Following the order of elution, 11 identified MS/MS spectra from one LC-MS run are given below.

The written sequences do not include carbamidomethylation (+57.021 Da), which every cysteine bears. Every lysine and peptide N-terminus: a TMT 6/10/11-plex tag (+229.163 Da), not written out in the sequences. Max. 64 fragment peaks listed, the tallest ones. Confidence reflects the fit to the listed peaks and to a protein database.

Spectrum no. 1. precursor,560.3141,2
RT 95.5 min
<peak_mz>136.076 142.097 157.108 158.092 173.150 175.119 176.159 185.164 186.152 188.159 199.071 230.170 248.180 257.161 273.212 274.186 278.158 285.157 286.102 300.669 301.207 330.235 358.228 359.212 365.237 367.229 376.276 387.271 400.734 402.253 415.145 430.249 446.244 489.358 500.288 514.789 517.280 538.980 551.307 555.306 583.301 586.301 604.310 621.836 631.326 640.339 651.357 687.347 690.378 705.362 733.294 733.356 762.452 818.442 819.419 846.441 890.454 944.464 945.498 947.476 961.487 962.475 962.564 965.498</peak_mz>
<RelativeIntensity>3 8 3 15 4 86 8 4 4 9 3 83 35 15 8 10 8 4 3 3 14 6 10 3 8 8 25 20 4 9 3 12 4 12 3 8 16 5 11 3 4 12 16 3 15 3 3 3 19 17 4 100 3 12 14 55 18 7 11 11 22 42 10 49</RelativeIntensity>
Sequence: AESSELVR
Probability correct: 99%
Share of listed intensity explained: 58%
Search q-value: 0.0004
Neutral mass: 1118.614 Da
Order taken from the database: none
Explained peaks: 157.108 is y1-H2O, 158.092 is y1-NH3, 175.119 is y1, 230.170 is whole tag, 257.161 is y2-NH3, 273.212 is a1, 274.186 is y2, 301.207 is b1, 387.271 is y3, 402.253 is a2, 430.249 is b2, 517.280 is b3, 551.307 is p-H2O^2, 586.301 is b4-H2O, 604.310 is b4, 690.378 is y6, 705.362 is a5, 733.356 is b5, 818.442 is a6, 819.419 is y7, 846.441 is b6, 945.498 is b7

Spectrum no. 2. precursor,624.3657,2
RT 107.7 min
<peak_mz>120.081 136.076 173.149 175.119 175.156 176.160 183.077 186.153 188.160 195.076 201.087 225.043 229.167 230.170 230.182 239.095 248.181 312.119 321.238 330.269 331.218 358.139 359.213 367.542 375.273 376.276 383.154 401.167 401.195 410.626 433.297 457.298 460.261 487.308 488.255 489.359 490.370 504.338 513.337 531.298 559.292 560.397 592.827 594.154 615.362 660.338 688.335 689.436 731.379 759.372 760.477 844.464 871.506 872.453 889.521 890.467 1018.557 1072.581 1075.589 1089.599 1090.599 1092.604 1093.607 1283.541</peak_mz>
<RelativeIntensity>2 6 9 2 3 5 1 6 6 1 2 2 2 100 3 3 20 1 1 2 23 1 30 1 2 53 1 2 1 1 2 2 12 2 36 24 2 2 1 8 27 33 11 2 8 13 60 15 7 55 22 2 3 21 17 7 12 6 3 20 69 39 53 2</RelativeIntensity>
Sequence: EEAEALK
Probability correct: 90%
Not ruled out: EEAEAIK (5%)
Share of listed intensity explained: 64%
Neutral mass: 1246.717 Da
Order taken from the database: none
Explained peaks under the best match: 183.077 is int(EA-H2O), 201.087 is int(EA), 230.170 is whole tag, 331.218 is a1, 359.213 is b1, 376.276 is y1, 401.167 is int(EAEA), 460.261 is a2, 488.255 is b2, 489.359 is y2, 531.298 is a3, 559.292 is b3, 560.397 is y3, 615.362 is p-H2O^2, 660.338 is a4, 688.335 is b4, 689.436 is y4, 731.379 is a5, 759.372 is b5, 760.477 is y5, 844.464 is a6, 871.506 is y6-H2O, 872.453 is b6, 889.521 is y6

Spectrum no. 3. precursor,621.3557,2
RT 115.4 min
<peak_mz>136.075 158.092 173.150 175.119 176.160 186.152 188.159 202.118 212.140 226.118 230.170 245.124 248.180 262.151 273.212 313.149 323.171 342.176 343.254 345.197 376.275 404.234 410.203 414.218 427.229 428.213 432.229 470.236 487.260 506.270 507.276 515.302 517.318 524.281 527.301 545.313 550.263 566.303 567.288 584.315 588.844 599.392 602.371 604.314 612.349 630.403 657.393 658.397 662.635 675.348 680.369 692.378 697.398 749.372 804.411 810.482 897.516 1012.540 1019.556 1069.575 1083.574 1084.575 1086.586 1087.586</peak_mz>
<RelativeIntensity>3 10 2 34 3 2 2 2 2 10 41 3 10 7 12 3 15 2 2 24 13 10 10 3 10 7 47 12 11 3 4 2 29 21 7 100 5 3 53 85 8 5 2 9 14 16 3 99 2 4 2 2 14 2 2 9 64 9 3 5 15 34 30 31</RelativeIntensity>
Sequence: DSLIPPQSR
Probability correct: 99%
Share of listed intensity explained: 73%
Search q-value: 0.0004
Neutral mass: 1240.697 Da
Order taken from the database: P6-Q7
Explained peaks: 158.092 is y1-NH3, 175.119 is y1, 226.118 is int(PQ), 230.170 is whole tag, 245.124 is y2-NH3, 262.151 is y2, 313.149 is int(PQS), 323.171 is int(PPQ), 345.197 is b1, 404.234 is a2, 410.203 is int(PPQS), 414.218 is b2-H2O, 432.229 is b2, 470.236 is y4-NH3, 487.260 is y4, 517.318 is a3, 527.301 is b3-H2O, 545.313 is b3, 566.303 is y5-H2O, 567.288 is y5-NH3, 584.315 is y5, 612.349 is p-H2O^2, 630.403 is a4, 658.397 is b4, 680.369 is y6-NH3, 697.398 is y6, 810.482 is y7, 897.516 is y8

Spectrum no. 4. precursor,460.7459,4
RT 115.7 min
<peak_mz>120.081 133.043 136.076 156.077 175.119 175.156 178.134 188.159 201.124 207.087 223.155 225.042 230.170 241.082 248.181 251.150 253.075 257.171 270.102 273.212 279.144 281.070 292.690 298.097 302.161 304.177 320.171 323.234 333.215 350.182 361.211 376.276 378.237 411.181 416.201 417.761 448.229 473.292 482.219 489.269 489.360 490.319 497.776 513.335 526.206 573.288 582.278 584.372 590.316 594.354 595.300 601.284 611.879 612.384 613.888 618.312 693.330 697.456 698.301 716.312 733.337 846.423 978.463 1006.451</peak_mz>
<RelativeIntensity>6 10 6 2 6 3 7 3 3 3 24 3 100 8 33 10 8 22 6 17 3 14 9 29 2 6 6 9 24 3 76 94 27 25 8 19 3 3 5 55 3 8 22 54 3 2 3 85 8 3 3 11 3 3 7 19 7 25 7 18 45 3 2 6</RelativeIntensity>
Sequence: MQEDLCHIAHK
Probability correct: 99%
Share of listed intensity explained: 77%
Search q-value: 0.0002
Neutral mass: 1838.954 Da
Order taken from the database: none
Explained peaks: 133.043 is imm C(cam), 223.155 is int(HI-CO), 230.170 is whole tag, 251.150 is int(HI), 257.171 is y2^2, 270.102 is int(CH-CO), 292.690 is y3^2, 298.097 is int(CH), 333.215 is a1, 361.211 is b1, 376.276 is y1, 411.181 is int(LCH), 417.761 is y5^2, 482.219 is int(CHIA), 489.269 is b2, 497.776 is y6^2, 513.335 is y2, 526.206 is int(DLCH), 584.372 is y3, 590.316 is a3, 601.284 is b3-NH3, 618.312 is b3, 697.456 is y4, 716.312 is b4-NH3, 733.337 is b4, 846.423 is b5, 978.463 is a6, 1006.451 is b6

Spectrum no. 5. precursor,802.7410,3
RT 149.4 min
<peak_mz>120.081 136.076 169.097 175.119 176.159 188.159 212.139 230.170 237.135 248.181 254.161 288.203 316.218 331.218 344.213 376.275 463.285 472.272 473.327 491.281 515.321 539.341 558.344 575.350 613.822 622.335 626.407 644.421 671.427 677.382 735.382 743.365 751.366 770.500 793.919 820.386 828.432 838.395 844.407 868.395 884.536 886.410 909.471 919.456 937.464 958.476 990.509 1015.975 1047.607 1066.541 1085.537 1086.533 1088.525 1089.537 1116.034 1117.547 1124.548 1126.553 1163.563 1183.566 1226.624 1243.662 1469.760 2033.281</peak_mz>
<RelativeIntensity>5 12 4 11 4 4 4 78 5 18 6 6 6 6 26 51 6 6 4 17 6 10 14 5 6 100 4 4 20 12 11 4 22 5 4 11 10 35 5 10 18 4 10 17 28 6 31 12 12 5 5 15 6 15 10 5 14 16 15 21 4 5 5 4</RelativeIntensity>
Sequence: NFMESVPEPRPSEWDK
Probability correct: 99%
Share of listed intensity explained: 61%
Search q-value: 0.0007
Neutral mass: 2405.201 Da
Order taken from the database: M3-E4, P7-E8, P9-R10, P11-E13, W14-D15
Explained peaks: 120.081 is imm F, 230.170 is whole tag, 254.161 is int(PR), 316.218 is a1, 344.213 is b1, 376.275 is y1, 463.285 is a2, 491.281 is b2, 613.822 is y8-NH3^2, 622.335 is y8^2, 677.382 is y3, 735.382 is y10^2, 751.366 is b4, 820.386 is b5-H2O, 828.432 is y12^2, 838.395 is b5, 909.471 is a6, 919.456 is b6-H2O, 937.464 is b6, 990.509 is y6, 1015.975 is b15^2, 1163.563 is b8, 1243.662 is y8, 1469.760 is y10

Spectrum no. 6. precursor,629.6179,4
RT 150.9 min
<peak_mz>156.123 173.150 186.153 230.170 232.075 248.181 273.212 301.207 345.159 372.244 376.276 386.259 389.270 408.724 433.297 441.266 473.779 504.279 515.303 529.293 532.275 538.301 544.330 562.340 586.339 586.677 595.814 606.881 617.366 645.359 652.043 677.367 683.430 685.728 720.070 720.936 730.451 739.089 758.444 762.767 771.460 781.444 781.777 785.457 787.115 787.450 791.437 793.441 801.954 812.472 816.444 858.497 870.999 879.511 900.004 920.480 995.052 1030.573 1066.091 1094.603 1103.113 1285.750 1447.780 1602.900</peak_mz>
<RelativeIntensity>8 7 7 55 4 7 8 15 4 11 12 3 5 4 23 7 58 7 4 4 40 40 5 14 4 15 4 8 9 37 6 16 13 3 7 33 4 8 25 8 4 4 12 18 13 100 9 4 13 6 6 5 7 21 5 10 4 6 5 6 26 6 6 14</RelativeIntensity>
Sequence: AACLLPKLDELRDEGK
Probability correct: 99%
Share of listed intensity explained: 63%
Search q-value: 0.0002
Neutral mass: 2514.442 Da
Order taken from the database: P6-K7, L11-R12
Explained peaks: 230.170 is whole tag, 232.075 is int(AC), 273.212 is a1, 301.207 is b1, 345.159 is int(ACL), 372.244 is b2, 376.276 is y1, 408.724 is y5-NH3^2, 433.297 is y2, 473.779 is y6^2, 504.279 is a3, 529.293 is y7-H2O^2, 532.275 is b3, 538.301 is y7^2, 544.330 is y3-H2O, 562.340 is y3, 586.677 is y11^3, 595.814 is y8^2, 606.881 is b7^2, 617.366 is a4, 645.359 is b4, 652.043 is b13^3, 677.367 is y4, 683.430 is int(PKLD), 720.936 is b9^2, 730.451 is a5, 739.089 is y15^3, 758.444 is b5, 785.457 is b10^2, 812.472 is int(PKLDE), 816.444 is y5-NH3, 870.999 is y11-NH3^2, 879.511 is y11^2

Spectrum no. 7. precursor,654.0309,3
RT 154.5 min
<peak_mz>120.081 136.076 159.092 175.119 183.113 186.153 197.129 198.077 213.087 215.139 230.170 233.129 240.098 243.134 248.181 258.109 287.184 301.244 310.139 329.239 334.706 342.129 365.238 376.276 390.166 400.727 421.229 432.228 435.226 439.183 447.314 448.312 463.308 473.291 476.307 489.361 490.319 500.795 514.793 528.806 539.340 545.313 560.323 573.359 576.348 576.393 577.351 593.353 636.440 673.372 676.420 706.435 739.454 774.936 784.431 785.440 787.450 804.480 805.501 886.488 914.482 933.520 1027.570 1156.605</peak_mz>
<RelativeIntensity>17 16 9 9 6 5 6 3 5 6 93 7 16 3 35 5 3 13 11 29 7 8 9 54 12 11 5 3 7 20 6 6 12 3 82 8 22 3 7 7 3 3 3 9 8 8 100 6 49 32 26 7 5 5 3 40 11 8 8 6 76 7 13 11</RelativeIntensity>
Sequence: VFPPDEIEQVSNK
Probability correct: 99%
Share of listed intensity explained: 68%
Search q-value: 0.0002
Neutral mass: 1959.071 Da
Order taken from the database: P4-D5
Explained peaks: 120.081 is imm F, 213.087 is int(PD), 215.139 is int(EI-CO), 230.170 is whole tag, 240.098 is int(EQ-H2O), 243.134 is int(EI), 258.109 is int(EQ), 301.244 is a1, 310.139 is int(PPD), 329.239 is b1, 342.129 is int(PDE), 376.276 is y1, 439.183 is int(PPDE), 448.312 is a2, 473.291 is y2-NH3, 476.307 is b2, 490.319 is y2, 560.323 is y3-NH3, 573.359 is b3, 577.351 is y3, 676.420 is y4, 785.440 is b5, 787.450 is y5-NH3, 804.480 is y5, 886.488 is a6, 914.482 is b6, 933.520 is y6, 1027.570 is b7, 1156.605 is b8

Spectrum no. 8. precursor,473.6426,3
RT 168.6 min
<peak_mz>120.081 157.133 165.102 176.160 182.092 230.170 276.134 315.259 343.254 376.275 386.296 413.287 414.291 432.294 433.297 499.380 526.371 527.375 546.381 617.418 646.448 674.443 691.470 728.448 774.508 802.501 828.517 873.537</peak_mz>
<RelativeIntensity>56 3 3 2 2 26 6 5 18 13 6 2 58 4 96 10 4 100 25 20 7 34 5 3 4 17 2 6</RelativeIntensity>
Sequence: LALFQAIGK
Probability correct: 99%
Share of listed intensity explained: 95%
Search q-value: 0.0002
Neutral mass: 1417.906 Da
Order taken from the database: none
Explained peaks: 120.081 is imm F, 230.170 is whole tag, 276.134 is int(FQ), 315.259 is a1, 343.254 is b1, 376.275 is y1, 386.296 is a2, 414.291 is b2, 433.297 is y2, 499.380 is a3, 527.375 is b3, 546.381 is y3, 617.418 is y4, 646.448 is a4, 674.443 is b4, 728.448 is y5-NH3, 774.508 is a5, 802.501 is b5, 873.537 is b6

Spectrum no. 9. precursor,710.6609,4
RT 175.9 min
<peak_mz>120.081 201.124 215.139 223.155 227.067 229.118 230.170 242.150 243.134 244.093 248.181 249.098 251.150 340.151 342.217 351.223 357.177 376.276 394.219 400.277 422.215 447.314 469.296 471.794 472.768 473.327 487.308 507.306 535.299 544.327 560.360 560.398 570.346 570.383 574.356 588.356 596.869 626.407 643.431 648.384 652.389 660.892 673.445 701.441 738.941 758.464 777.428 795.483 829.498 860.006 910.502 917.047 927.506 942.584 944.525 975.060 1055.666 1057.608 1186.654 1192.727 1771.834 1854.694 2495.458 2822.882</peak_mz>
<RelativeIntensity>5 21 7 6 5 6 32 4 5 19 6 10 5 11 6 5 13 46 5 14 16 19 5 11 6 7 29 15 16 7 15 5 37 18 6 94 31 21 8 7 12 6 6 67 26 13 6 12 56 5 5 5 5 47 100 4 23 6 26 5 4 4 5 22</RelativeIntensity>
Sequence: GLSTLQDIEIGVQHILADM[+15.9949]IAK
Probability correct: 90%
Share of listed intensity explained: 71%
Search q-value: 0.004
Neutral mass: 2838.614 Da
Order taken from the database: G1-L2, I10-M19
Explained peaks: 201.124 is int(LS), 215.139 is int(TL), 223.155 is int(HI-CO), 229.118 is int(DI), 230.170 is whole tag, 242.150 is int(LQ), 243.134 is int(IE), 244.093 is int(QD), 251.150 is int(HI), 357.177 is int(LQD), 376.276 is y1, 400.277 is b2, 422.215 is int(GVQH), 447.314 is y2, 469.296 is b3-H2O, 487.308 is b3, 560.360 is a4, 560.398 is y3, 570.346 is b4-H2O, 588.356 is b4, 643.431 is y4-CH4SO, 673.445 is a5, 701.441 is b5, 758.464 is y5-CH4SO, 829.498 is b6, 927.506 is b7-NH3, 942.584 is y7-CH4SO, 944.525 is b7, 1055.666 is y8-CH4SO, 1057.608 is b8, 1186.654 is b9, 1192.727 is y9-CH4SO

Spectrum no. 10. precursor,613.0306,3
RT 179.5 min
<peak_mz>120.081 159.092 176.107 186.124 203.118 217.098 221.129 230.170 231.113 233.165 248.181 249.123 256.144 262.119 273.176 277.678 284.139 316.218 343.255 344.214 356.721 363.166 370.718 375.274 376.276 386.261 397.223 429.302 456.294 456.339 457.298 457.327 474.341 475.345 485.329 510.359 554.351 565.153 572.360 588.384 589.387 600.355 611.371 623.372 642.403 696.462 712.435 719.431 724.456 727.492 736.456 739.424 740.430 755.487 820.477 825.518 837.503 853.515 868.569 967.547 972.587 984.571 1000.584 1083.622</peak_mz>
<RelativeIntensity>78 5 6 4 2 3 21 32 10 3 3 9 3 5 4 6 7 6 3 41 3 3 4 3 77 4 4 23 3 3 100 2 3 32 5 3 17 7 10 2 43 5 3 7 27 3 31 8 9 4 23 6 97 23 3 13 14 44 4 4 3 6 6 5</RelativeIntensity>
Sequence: NLPWLFTFNVK
Probability correct: 99%
Share of listed intensity explained: 83%
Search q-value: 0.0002
Neutral mass: 1836.070 Da
Order taken from the database: none
Explained peaks: 120.081 is imm F, 159.092 is imm W, 221.129 is int(FT-CO), 230.170 is whole tag, 231.113 is int(FT-H2O), 249.123 is int(FT), 256.144 is int(PW-CO), 262.119 is int(FN), 284.139 is int(PW), 316.218 is a1, 344.214 is b1, 363.166 is int(TFN), 376.276 is y1, 397.223 is int(LPW), 429.302 is a2, 457.298 is b2, 475.345 is y2, 554.351 is b3, 572.360 is y3-NH3, 589.387 is y3, 712.435 is a4, 719.431 is y4-NH3, 736.456 is y4, 740.430 is b4, 820.477 is y5-NH3, 825.518 is a5, 837.503 is y5, 853.515 is b5, 967.547 is y6-NH3, 972.587 is a6, 984.571 is y6, 1000.584 is b6, 1083.622 is b7-H2O

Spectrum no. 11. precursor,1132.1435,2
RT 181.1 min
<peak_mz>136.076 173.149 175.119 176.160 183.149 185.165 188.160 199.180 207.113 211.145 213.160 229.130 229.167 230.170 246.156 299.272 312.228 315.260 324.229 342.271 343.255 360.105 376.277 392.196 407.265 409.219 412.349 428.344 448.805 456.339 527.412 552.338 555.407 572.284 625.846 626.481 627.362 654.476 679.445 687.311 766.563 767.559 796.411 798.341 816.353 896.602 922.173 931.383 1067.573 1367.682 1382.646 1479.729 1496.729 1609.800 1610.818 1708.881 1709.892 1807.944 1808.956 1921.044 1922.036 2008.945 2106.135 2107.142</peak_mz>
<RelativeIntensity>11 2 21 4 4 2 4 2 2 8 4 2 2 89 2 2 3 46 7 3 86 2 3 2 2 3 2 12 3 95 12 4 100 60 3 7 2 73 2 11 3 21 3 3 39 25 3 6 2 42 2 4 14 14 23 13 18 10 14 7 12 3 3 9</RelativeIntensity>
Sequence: ILVVIEPLLIDEDYYAR
Probability correct: 99%
Share of listed intensity explained: 91%
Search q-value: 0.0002
Neutral mass: 2262.272 Da
Order taken from the database: P7-I10
Explained peaks: 136.076 is imm Y, 175.119 is y1, 183.149 is int(PL-CO), 185.165 is int(LV-CO), 211.145 is int(PL), 213.160 is int(LV), 229.130 is y2-NH3, 230.170 is whole tag, 246.156 is y2, 312.228 is int(LVV), 315.260 is a1, 324.229 is int(PLL), 343.255 is b1, 360.105 is int(DED), 392.196 is y3-NH3, 409.219 is y3, 428.344 is a2, 456.339 is b2, 527.412 is a3, 552.338 is int(PLLID), 555.407 is b3, 572.284 is y4, 626.481 is a4, 654.476 is b4, 687.311 is y5, 767.559 is b5, 796.411 is y13-H2O^2, 798.341 is y6-H2O, 816.353 is y6, 896.602 is b6, 931.383 is y7, 1367.682 is y11, 1496.729 is y12, 1609.800 is y13, 1708.881 is y14, 1709.892 is y14+i, 1807.944 is y15, 1808.956 is y15+i, 1921.044 is y16, 1922.036 is y16+i

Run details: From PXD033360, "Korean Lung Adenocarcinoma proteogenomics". Source organism: Homo sapiens. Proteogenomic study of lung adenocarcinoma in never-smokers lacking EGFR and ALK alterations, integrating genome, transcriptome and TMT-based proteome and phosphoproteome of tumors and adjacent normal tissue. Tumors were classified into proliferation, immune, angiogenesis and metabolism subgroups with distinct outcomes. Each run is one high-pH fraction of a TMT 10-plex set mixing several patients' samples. Sample conditions: material: lung tissue; clinical group: never-smoker lung adenocarcinoma without EGFR or ALK alteration; extract: tryptic peptides, high-pH reversed-phase fraction, global proteome; fraction: 13. Peptides were produced with trypsin as the protease. Precursors were fragmented using HCD; instrument: Q Exactive.